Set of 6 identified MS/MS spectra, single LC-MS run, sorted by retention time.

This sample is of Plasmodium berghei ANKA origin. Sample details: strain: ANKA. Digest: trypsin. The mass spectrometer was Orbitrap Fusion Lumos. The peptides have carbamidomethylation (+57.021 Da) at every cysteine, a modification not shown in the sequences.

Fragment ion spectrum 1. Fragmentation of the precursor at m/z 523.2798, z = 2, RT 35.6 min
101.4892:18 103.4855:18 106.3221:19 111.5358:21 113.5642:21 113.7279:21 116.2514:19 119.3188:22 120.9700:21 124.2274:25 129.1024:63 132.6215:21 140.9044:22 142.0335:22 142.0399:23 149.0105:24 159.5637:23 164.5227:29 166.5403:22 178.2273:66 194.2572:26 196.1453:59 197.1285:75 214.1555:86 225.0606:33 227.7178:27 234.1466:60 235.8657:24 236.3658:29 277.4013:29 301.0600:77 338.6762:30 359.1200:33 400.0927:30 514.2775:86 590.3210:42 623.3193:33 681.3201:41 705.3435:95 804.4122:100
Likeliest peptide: QIVDENISK
How sure: confident
Intensity explained: 39% | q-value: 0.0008
Peaks accounted for: y7 at 804.4122, y6 at 705.3435, prec-H2O++ at 514.2775, a2 at 214.1555, y1-H2O at 129.1024, y2 at 234.1466, y5 at 590.3210, b6-H2O at 681.3201, int(DEN) at 359.1200

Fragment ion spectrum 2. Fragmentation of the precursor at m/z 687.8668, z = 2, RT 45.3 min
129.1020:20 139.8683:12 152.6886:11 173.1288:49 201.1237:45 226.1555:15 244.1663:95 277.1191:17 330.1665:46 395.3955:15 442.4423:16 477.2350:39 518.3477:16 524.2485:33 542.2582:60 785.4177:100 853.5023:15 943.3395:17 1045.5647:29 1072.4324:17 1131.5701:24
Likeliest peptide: SLEFIPSNKDPK
How sure: fairly confident
Intensity explained: 78% | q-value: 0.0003
Peaks accounted for: y7 at 785.4177, y2 at 244.1663, int(PSNKD) at 542.2582, a2 at 173.1288, b3 at 330.1665, b2 at 201.1237, b4 at 477.2350, y9 at 1045.5647, b10 at 1131.5701, y1-H2O at 129.1020, int(EF) at 277.1191, y2-H2O at 226.1555

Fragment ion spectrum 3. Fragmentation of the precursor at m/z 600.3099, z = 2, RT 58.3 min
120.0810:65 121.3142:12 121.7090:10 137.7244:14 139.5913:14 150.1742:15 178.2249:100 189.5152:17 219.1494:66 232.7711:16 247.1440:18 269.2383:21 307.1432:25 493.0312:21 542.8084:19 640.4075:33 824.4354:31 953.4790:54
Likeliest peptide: FVELYQLCK
How sure: fairly confident
Intensity explained: 47% | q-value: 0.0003
Peaks accounted for: a2 at 219.1494, imm. F at 120.0810, y7 at 953.4790, y6 at 824.4354, y2 at 307.1432, b2 at 247.1440

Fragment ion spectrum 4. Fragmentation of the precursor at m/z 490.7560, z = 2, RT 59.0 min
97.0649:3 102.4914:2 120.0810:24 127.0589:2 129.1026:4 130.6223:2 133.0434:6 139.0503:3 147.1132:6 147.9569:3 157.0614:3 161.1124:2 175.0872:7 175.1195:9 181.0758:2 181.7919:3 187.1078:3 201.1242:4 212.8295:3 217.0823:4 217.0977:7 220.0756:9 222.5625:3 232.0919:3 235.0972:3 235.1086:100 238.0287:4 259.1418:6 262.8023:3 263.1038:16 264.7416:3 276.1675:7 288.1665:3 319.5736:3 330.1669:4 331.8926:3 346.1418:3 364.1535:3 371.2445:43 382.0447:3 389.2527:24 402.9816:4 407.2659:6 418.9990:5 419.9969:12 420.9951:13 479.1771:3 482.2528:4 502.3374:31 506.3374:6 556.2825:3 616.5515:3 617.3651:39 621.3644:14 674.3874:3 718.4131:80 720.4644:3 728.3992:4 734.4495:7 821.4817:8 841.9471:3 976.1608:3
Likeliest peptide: DFTDIITR
How sure: confident
Intensity explained: 66% | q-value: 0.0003
Peaks accounted for: a2 at 235.1086, y6 at 718.4131, y3-H2O at 371.2445, y5 at 617.3651, y4 at 502.3374, imm. F at 120.0810, y3 at 389.2527, b2 at 263.1038, y1 at 175.1195, y2 at 276.1675, y2-NH3 at 259.1418, int(TD) at 217.0823, int(TDI) at 330.1669, b3 at 364.1535, b3-H2O at 346.1418, b4 at 479.1771
Further peaks fit a co-eluting peptide: CSIDVFLK, charge 2, m/z 491.26; its peaks: y1 at 147.1132, y3 at 407.2659, y4 at 506.3374, y5 at 621.3644, y6 at 734.4495, y7 at 821.4817

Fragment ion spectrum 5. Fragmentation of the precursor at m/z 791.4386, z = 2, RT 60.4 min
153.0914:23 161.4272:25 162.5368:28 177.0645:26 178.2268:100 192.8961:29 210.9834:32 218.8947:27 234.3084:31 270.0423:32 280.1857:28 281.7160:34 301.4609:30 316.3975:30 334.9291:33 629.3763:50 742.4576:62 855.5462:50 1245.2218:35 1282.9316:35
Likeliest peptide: EINQQNILLNNLR
How sure: fairly confident
Intensity explained: 22% | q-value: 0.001
Peaks accounted for: y6 at 742.4576, y5 at 629.3763, y7 at 855.5462

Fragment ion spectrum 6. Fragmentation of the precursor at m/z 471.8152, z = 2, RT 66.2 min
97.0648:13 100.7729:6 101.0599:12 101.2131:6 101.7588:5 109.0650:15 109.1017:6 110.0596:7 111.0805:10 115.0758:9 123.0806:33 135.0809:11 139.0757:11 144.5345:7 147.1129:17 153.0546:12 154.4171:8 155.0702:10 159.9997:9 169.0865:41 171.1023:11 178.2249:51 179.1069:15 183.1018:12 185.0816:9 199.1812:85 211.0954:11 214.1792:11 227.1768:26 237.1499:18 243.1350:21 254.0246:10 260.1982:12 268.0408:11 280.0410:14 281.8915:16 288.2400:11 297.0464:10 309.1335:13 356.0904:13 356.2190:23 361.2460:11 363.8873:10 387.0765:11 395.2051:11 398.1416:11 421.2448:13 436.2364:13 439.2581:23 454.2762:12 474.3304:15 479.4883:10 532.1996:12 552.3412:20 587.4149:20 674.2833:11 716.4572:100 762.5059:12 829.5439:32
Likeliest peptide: ILEILTIK
How sure: confident
Intensity explained: 34% | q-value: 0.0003
Peaks accounted for: y6 at 716.4572, a2 at 199.1812, y7 at 829.5439, b2 at 227.1768, b3 at 356.2190, y5 at 587.4149, y1 at 147.1129, y4 at 474.3304, y2 at 260.1982, y3 at 361.2460